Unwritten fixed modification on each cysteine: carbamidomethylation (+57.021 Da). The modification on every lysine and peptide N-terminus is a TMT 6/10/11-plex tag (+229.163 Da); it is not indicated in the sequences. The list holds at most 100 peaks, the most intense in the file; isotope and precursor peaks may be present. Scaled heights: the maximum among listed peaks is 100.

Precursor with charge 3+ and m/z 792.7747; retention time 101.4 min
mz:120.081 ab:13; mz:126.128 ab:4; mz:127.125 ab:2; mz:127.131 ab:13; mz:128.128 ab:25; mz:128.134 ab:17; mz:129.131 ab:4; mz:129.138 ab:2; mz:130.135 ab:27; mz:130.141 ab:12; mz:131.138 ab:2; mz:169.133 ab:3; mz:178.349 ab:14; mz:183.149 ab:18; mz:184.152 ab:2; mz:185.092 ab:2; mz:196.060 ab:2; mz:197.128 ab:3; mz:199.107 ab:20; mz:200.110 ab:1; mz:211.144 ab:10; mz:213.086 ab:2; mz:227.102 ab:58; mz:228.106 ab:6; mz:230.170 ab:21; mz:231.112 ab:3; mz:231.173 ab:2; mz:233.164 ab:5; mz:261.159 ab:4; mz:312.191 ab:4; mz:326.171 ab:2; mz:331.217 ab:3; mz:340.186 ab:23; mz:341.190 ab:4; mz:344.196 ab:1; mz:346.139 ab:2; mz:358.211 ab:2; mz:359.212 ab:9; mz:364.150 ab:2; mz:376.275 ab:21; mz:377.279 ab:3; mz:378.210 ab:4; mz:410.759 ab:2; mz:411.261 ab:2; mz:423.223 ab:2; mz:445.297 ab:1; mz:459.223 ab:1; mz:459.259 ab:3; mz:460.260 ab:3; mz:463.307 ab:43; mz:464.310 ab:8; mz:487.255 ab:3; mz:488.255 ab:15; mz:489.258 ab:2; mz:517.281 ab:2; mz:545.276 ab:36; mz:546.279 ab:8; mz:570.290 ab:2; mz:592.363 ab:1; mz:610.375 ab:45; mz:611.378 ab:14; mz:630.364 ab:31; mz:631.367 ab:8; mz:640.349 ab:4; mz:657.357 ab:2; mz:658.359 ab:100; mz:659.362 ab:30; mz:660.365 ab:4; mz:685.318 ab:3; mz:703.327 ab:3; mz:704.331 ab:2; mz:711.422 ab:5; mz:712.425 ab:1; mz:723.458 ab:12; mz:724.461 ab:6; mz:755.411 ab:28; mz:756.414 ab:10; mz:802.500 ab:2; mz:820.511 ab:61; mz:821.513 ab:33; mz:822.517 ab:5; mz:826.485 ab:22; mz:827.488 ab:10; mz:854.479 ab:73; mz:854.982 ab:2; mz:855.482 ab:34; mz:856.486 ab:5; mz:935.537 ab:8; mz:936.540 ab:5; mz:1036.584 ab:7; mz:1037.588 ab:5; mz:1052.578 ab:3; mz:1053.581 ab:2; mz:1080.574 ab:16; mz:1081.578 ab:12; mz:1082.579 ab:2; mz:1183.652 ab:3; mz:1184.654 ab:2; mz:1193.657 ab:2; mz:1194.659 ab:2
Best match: EEGLPVPELFTDPLFSK
Assignment confidence: almost certain, 99%
Elemental formula: C106[13C]8H176N20[15N]2O32; Calculated monoisotopic mass: 2375.3030 Da; Share of listed intensity explained: 95%; Bonds covered: 15 of 16; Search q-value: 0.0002; Protein: Peroxisomal carnitine O-octanoyltransferase (CROT, Q9UKG9); Protein positions: 516-532; Observed mass: 2375.302 Da
Fragment assignments: {"120.081": "imm F", "126.128": "reporter", "127.125": "reporter", "127.131": "reporter", "128.128": "reporter", "128.134": "reporter", "129.131": "reporter", "129.138": "reporter", "130.135": "reporter", "130.141": "reporter", "131.138": "reporter", "169.133": "internal-PV-CO", "183.149": "internal-LP-CO", "184.152": "internal-LP-CO iso1", "185.092": "internal-DP-CO", "197.128": "internal-PV", "199.107": "internal-PE-CO", "200.110": "internal-PE-CO iso1", "211.144": "internal-LP", "213.086": "internal-DP", "227.102": "internal-PE", "228.106": "internal-PE iso1", "230.170": "whole tag", "231.173": "whole tag iso1", "233.164": "internal-LF-CO", "261.159": "internal-LF", "326.171": "internal-VPE", "331.217": "a1", "340.186": "internal-PEL", "341.190": "internal-PEL iso1", "346.139": "internal-FTD-H2O", "358.211": "internal-PLF", "359.212": "b1", "364.150": "internal-FTD", "376.275": "y1", "377.279": "y1 iso1", "410.759": "y5²⁺", "423.223": "internal-PVPE", "445.297": "y2-H2O", "463.307": "y2", "464.310": "y2 iso1", "487.255": "internal-PELF", "488.255": "b2", "489.258": "b2 iso1", "517.281": "a3", "545.276": "b3", "546.279": "b3 iso1", "592.363": "y3-H2O", "610.375": "y3", "611.378": "y3 iso1", "630.364": "a4", "631.367": "a4 iso1", "640.349": "b4-H2O", "658.359": "b4", "659.362": "b4 iso1", "660.365": "b4 iso2", "703.327": "internal-PELFTD", "704.331": "internal-PELFTD iso1", "723.458": "y4", "724.461": "y4 iso1", "755.411": "b5", "756.414": "b5 iso1", "802.500": "y5-H2O", "820.511": "y5", "821.513": "y5 iso1", "822.517": "y5 iso2", "826.485": "a6", "827.488": "a6 iso1", "854.479": "b6", "855.482": "b6 iso1", "856.486": "b6 iso2", "935.537": "y6", "936.540": "y6 iso1", "1036.584": "y7", "1037.588": "y7 iso1", "1052.578": "a8", "1053.581": "a8 iso1", "1080.574": "b8", "1081.578": "b8 iso1", "1082.579": "b8 iso2", "1183.652": "y8", "1184.654": "y8 iso1", "1193.657": "b9", "1194.659": "b9 iso1"}

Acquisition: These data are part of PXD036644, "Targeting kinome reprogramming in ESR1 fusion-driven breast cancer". Organisms in this study: Homo sapiens and Mus musculus. Experimental condition: material: patient-derived xenograft tumor; clinical group: ER-positive breast cancer; fraction: 04. Cleaved with trypsin. Run on LTQ Orbitrap, fragmented with HCD.